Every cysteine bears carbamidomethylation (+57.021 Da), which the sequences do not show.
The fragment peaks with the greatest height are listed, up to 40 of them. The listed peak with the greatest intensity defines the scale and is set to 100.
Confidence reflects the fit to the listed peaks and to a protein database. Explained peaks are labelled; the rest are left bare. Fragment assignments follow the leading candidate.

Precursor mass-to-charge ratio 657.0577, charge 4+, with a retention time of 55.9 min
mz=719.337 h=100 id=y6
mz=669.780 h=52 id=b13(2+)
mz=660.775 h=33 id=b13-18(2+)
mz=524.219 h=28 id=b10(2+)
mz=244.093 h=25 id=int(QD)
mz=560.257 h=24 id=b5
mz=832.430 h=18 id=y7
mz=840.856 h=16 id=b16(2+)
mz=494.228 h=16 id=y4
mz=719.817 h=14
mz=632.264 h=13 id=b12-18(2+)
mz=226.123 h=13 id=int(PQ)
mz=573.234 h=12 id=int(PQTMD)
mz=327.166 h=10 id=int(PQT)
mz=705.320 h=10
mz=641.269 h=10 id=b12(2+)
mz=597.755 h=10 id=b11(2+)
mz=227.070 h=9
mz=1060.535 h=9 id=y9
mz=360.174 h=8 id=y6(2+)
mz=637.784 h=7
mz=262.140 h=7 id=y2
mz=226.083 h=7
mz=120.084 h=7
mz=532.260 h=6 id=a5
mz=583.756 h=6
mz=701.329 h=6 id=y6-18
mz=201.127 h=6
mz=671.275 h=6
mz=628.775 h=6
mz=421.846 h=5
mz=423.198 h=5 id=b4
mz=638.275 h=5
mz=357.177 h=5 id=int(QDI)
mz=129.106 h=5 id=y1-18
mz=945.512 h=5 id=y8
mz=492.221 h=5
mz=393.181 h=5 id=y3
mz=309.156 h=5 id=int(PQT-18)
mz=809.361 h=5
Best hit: HGVEHPM(ox)GADFSGVQDIIPQTMDK, 0.99
Modifications: oxidation on M7 | Chemical formula: C112H173N31O38S2 | Intensity explained: 82% | Protein's organism: Mycobacterium tuberculosis | Measured neutral mass: 2624.202 Da | Residues whose order the peaks leave open: H1-E4, P6-D10, V14-Q15, P19-Q20, D23-K24

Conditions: This sample is of Mycobacterium tuberculosis TBR27 origin. Experimental condition: material: inner membrane domain fraction; medium: Middlebrook 7H9 with OADC. Protease for the digest: trypsin. MS/MS acquired on Q Exactive.